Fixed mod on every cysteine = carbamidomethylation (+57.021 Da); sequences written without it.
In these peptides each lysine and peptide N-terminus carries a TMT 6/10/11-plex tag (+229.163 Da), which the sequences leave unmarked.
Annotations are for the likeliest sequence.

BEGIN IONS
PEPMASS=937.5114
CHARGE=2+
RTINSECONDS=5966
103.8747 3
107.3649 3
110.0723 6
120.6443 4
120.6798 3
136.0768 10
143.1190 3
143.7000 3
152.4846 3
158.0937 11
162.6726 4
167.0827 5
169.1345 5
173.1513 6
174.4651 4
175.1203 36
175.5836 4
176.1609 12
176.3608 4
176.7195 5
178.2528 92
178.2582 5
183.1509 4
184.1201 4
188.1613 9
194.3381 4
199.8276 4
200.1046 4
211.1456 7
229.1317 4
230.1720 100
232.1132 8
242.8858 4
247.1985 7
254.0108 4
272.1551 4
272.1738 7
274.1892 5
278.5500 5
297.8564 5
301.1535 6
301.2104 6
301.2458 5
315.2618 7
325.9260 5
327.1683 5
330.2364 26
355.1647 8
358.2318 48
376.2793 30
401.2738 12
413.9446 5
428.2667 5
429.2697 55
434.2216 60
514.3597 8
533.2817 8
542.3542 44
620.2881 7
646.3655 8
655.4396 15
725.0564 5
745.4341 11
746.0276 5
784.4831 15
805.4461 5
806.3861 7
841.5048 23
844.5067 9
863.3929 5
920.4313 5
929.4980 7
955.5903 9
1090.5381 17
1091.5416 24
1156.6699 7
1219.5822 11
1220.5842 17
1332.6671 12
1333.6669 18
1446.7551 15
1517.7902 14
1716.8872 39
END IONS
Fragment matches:
158.0937 → y1-NH3
175.1203 → y1
230.1720 → cleaved tag
274.1892 → y2
301.1535 → internal NSV
330.2364 → a1
358.2318 → b1
401.2738 → a2
429.2697 → b2
434.2216 → y3
514.3597 → a3
542.3542 → b3
620.2881 → y5
655.4396 → b4
784.4831 → b5
806.3861 → y7
841.5048 → b6
920.4313 → y8
1090.5381 → y10
1219.5822 → y11
1332.6671 → y12
1333.6669 → y12 13C
Best match: QALIEGINSVADCVR (99%)
Theoretical neutral mass: 1872.9930 Da
Precursor error: +8.1 ppm
Explained intensity: 50%
Protein match: 60 kDa chaperonin (Dhaf_0719, B8FVZ7)
Observed mass: 1873.008 Da

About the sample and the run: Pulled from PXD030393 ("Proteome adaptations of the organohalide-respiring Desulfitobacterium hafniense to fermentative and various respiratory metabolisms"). The origin of the sample is Desulfitobacterium hafniense DCB-2. Protein cleavage by trypsin. Instrument: Orbitrap Fusion Lumos, HCD.